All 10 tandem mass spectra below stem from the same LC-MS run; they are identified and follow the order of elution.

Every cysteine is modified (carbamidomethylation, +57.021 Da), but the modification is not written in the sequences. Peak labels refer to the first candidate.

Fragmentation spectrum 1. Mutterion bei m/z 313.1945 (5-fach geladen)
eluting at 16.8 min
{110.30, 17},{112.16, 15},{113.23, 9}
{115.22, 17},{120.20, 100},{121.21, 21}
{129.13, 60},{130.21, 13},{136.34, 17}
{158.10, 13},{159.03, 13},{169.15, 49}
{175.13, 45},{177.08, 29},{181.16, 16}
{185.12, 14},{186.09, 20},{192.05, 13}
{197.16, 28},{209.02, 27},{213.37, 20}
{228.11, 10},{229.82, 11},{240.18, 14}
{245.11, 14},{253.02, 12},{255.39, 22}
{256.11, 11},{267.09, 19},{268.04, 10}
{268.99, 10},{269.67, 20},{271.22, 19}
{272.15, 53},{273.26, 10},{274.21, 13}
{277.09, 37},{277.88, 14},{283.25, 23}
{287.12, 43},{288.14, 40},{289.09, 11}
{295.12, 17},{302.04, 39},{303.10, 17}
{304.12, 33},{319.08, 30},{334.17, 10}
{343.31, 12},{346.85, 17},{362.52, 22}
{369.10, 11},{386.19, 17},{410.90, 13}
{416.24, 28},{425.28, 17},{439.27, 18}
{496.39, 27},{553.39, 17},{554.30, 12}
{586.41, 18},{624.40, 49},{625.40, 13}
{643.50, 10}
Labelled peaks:
y3 +LRK 416.24
y4 +H 553.39
y5 +A 624.40
y7^2 +PV 410.90
b4^2 229.82
b6 +GK 643.50
y1-H2O 129.13
a2 177.08
immonium F 120.20
First choice: GFRPGKVPVAHLRK
Estimated probability: 99%

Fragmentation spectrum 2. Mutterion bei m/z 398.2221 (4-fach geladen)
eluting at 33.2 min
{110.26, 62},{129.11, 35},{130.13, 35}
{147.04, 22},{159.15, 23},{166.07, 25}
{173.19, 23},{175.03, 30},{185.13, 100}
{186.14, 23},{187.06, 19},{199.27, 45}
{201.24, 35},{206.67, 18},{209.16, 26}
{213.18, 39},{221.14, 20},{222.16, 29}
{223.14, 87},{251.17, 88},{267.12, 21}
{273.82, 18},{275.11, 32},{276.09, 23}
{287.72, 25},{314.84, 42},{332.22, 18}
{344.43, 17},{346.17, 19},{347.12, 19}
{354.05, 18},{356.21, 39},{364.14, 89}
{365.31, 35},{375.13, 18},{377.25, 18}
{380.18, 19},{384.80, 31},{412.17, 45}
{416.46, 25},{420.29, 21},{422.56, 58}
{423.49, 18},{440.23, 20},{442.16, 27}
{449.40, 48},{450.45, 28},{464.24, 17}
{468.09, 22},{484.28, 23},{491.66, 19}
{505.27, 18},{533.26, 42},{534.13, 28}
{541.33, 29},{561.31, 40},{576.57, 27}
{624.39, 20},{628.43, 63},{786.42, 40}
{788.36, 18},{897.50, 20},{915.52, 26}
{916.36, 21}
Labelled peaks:
y1 +K 147.04
y3 +AG 275.11
y4 +H 412.17
y4^2 206.67
y5 +E 541.33
y6 +S 628.43
y6^2 314.84
y8 +GT 786.42
y9 +E 915.52
b2 +VL 213.18
b5 +LHL 576.57
y1-H2O 129.11
a2 185.13
y12^3 or b8-H2O^2 422.56
immonium H 110.26
First choice: VLLHLVEGTSEHAGK
Estimated probability: 99%

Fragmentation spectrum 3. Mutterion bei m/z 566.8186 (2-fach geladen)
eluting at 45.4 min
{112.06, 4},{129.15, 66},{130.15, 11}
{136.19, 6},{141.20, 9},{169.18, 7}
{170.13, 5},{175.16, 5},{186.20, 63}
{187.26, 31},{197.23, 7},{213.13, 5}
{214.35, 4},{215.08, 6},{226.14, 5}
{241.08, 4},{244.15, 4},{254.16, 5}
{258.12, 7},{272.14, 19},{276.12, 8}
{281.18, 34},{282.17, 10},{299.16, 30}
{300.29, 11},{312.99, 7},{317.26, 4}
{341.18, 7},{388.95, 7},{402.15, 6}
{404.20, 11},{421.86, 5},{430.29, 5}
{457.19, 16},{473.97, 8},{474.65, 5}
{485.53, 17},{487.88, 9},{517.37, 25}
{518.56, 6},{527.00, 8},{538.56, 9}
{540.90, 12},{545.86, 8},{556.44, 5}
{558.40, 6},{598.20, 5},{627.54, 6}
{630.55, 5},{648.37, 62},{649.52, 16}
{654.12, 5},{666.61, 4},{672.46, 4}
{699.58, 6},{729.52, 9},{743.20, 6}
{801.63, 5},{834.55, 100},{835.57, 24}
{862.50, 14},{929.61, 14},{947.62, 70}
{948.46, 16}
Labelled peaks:
y1 +R 175.16
y2 +T 276.12
y3 +Q 404.20
y4 +L 517.37
y5 +M 648.37
y6 +W 834.55
y7 +L 947.62
y8^2 +K 538.56
b2 +GK 186.20
b3 +L 299.16
b6 +WML 729.52
y2-H2O 258.12
y7-H2O 929.61
b2-NH3 169.18
b3-H2O 281.18
y4 13C 518.56
y5 13C 649.52
y6 13C 835.57
y7 13C 948.46
First choice: GKLWMLQTR
Estimated probability: 99%

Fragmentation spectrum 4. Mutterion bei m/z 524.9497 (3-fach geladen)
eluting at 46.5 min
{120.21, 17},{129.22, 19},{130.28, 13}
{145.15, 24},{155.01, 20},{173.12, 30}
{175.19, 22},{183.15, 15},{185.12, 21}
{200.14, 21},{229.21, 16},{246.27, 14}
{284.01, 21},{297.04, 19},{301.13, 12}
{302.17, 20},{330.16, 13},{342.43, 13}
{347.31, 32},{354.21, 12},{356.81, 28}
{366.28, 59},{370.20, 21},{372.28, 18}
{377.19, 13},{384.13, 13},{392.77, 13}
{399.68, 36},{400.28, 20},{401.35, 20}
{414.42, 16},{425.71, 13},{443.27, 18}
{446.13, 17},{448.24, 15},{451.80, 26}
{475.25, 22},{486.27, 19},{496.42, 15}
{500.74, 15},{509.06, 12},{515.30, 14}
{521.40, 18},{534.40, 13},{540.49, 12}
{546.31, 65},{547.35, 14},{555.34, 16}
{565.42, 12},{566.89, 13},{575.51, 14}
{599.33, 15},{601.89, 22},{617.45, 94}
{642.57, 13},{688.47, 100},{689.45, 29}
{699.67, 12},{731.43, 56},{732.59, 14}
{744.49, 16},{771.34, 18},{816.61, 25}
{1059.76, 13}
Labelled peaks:
y1 +R 175.19
y2 +A 246.27
y3 +T 347.31
y4 +Q 475.25
y5 +A 546.31
y6 +A 617.45
y7 +A 688.47
y8 +Q 816.61
y11 +ATA 1059.76
b2 +AT 173.12
b3 +E 302.17
b9^2 443.27
y2-NH3 229.21
a2 145.15
y5 13C 547.35
y7 13C 689.45
First choice: ATEVIATAQAAAQTAR
Estimated probability: 99%

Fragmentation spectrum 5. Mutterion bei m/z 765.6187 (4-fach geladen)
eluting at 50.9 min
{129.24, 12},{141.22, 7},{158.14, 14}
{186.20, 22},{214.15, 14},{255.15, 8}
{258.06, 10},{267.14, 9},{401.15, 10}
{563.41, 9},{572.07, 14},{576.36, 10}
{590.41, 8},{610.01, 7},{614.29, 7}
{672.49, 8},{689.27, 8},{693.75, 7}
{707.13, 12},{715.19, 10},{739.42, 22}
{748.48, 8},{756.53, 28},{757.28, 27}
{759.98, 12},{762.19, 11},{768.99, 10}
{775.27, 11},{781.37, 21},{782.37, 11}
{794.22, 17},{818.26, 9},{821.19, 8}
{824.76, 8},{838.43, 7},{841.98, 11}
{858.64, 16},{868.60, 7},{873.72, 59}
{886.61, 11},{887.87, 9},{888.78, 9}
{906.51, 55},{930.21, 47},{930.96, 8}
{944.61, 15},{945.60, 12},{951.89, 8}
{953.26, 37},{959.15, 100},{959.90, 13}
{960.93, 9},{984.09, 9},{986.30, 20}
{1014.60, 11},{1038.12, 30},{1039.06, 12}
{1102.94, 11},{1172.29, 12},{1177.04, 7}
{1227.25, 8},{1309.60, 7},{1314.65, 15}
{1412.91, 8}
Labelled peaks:
y4 576.36
y5 +Y 739.42
y6 +F 886.61
y7 +K 1014.60
y10^2 +EDQ 693.75
y15^2 951.89
y17^2 +AT 1038.12
y18^2 +E 1102.94
y19^3 +H 781.37
y21^2 +FE 1309.60
y22^3 +V 906.51
y23^3 +A 930.21
b2 +NA 186.20
b6 590.41
y6-H2O 868.60
b3-H2O 255.15
b8-H2O 838.43
a2 or y1-NH3 158.14
b15^2 or y12^2 794.22
y24^3 or b18^2 959.15
First choice: NASAVFEHEATTSKISEDQKFYCLQR
Estimated probability: 99%

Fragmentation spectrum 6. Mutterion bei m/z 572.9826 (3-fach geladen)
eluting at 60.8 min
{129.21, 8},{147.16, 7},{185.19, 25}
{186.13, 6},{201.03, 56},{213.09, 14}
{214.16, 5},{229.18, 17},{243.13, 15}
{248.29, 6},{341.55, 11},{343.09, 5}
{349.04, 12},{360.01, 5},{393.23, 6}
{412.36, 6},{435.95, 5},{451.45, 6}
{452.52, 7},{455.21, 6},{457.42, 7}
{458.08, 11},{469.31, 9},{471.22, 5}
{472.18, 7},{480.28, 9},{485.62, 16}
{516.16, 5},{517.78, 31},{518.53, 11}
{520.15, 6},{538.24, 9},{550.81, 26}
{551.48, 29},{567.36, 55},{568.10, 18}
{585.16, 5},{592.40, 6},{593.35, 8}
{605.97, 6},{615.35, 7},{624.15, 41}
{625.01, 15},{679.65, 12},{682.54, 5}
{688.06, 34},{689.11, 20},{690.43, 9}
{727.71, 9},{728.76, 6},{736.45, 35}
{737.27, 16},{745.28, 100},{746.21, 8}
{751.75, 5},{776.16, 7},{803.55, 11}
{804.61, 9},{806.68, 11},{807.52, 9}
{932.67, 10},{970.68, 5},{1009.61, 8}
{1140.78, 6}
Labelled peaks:
y1 +K 147.16
y2 +T 248.29
y3 +T 349.04
y4 +M 480.28
y5 +I 593.35
y9^2 517.78
y11^2 +LV 624.15
y12^2 +Q 688.06
y13^2 +N 745.28
b2 +DL 229.18
b3 +N 343.09
b4 +Q 471.22
a2 201.03
First choice: DLNQLVRPSTIMTTK
Estimated probability: 99%

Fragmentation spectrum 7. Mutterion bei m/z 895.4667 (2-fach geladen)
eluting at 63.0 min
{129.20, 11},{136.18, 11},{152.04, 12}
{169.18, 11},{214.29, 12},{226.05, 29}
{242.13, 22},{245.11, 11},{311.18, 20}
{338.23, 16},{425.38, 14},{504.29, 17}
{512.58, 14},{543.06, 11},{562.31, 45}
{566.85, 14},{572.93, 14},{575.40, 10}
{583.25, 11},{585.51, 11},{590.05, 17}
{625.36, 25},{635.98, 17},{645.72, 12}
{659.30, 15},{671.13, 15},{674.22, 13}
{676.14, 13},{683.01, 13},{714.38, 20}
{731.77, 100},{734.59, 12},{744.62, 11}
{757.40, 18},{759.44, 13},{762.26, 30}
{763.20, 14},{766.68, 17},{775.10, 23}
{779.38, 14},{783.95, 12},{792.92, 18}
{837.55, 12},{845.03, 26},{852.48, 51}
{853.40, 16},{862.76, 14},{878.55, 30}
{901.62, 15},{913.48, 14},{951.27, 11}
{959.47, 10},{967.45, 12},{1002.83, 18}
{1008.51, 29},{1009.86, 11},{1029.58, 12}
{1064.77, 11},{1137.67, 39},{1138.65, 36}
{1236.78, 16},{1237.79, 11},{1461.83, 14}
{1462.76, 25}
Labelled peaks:
y2 +YR 338.23
y3 +S 425.38
y5 +LS 625.36
y6 +H 762.26
y8 +FV 1008.51
y9 +E 1137.67
y10 +V 1236.78
y11^2 +Q 683.01
y12 +P 1461.83
y12^2 731.77
y13^2 +S 775.10
b2 +AG 129.20
b3 +L 242.13
b4-H2O 311.18
a3 214.29
immonium Y 136.18
y6 13C 763.20
y10 13C 1237.79
First choice: AGLSPQVEFVHLSSYR
Estimated probability: 99%

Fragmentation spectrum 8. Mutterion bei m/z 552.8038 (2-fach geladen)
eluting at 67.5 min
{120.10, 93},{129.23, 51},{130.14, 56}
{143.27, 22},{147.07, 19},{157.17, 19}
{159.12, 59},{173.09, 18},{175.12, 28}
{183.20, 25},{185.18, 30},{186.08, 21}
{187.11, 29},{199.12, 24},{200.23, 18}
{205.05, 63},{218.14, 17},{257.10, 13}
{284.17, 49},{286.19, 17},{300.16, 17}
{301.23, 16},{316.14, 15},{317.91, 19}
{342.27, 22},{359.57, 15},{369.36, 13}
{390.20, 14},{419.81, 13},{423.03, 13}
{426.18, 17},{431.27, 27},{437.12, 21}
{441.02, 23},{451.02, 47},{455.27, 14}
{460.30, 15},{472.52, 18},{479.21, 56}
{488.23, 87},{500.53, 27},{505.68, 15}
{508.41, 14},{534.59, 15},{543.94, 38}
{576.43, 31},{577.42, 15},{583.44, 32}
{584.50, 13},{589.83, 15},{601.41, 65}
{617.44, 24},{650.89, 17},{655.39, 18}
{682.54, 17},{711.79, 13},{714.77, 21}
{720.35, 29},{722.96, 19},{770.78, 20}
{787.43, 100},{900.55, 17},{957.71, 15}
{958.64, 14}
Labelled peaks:
y1 +K 147.07
y2 +H 284.17
y3 +F 431.27
y4 +G 488.23
y5 +L 601.41
y6 +W 787.43
y7 +L 900.55
y7^2 451.02
y8^2 +G 479.21
b2 +FG 205.05
b5 +LWL 617.44
b2-H2O 187.11
b3-H2O 300.16
precursor-H2O^2 543.94
immonium W 159.12
First choice: FGLWLGFHK
Estimated probability: 99%

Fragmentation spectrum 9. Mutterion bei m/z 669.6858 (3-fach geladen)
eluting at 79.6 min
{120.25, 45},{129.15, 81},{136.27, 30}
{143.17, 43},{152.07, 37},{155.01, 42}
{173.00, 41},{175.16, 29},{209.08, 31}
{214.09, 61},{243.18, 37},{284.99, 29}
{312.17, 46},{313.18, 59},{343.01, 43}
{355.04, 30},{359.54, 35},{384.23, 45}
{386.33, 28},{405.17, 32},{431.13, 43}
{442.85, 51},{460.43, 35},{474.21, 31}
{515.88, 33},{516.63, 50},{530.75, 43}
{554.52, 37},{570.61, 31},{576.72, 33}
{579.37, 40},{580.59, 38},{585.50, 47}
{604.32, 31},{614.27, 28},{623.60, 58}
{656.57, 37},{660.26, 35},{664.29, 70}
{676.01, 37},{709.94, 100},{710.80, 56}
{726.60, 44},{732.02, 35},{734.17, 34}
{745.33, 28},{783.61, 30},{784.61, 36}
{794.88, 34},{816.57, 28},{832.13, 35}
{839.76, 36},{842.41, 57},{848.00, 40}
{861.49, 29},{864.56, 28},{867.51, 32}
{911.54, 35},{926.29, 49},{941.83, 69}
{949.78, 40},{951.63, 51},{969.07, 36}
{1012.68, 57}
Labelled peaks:
y8 951.63
y13^2 709.94
y14^2 +F 783.61
y15^2 +E 848.00
b2 +VN 214.09
b3 +V 313.18
b11^2 579.37
a3 or y2-H2O 284.99
immonium F 120.25
First choice: VNVEFPEAGLTLAMTMRK
Estimated probability: 90%

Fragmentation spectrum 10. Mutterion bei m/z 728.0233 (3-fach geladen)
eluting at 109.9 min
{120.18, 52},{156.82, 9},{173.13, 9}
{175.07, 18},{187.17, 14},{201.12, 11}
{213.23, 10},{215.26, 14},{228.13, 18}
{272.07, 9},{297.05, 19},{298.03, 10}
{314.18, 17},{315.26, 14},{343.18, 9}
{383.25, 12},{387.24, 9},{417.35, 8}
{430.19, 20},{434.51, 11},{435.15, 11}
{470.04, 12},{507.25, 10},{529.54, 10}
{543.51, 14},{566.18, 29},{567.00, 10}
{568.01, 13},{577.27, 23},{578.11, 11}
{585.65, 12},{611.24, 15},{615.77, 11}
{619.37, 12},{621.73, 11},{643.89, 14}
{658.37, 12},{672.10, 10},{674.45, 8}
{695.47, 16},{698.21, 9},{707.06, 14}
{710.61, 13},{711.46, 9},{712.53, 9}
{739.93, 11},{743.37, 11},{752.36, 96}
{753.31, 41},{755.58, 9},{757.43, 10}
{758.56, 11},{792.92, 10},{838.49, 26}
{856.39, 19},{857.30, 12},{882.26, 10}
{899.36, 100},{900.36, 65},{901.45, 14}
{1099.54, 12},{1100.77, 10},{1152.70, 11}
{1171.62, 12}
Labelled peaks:
y1 +R 175.07
y3 +ME 435.15
y4 +M 566.18
y5 +E 695.47
y6 +G 752.36
y7 +F 899.36
y9 +SL 1099.54
b2 +IT 215.26
b3 +G 272.07
b4 +D 387.24
b7 +GVD 658.37
b8 +V 757.43
b9 +V 856.39
b9-H2O 838.49
b14-H2O^2 707.06
a2 187.17
immonium F 120.18
y4 13C 567.00
y6 13C 753.31
b9 13C 857.30
y7 13C 900.36
First choice: ITGDGVDVVLNSLFGEMMER
Estimated probability: 99%

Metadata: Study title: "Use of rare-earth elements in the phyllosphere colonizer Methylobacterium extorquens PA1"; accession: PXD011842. The sample analysed here came from Methylorubrum extorquens PA1. Sample conditions: strain: PA1; material: bacterial cells. Protein cleavage by trypsin. The fragmentation method was HCD, and the measurements were made on Orbitrap Fusion. Fragment tolerance: 0.5 m/z.